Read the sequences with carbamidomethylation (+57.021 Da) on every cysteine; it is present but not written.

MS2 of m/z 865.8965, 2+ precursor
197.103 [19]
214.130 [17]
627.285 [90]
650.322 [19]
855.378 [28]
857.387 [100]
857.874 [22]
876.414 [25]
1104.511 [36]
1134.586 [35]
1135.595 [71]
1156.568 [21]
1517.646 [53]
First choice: GRPSNDNNPEAEQFR
Assignment confidence: probable, 90%
Mods: none; Chemical formula: C70H107N25O27; Theoretical neutral mass: 1729.7768 Da; Precursor mass error: +0.9 ppm; Intensity explained: 72%; Bonds covered: 4 of 14; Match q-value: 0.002; Stretches of unproven order: G1-R2, P3-D6, P9-E10, A11-R15
Labelled peaks:
197.103: b2-17
214.130: b2
627.285: b6
650.322: y5
855.378: b8
857.387: parent-17(2+)
876.414: y7
1104.511: y9
1517.646: y13

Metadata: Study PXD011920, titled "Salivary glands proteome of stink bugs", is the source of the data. The sample: material: salivary glands (mature females); extract: soluble protein, trypsin digest. Protease for the digest: trypsin. Mass spectrometer used: Q Exactive Plus.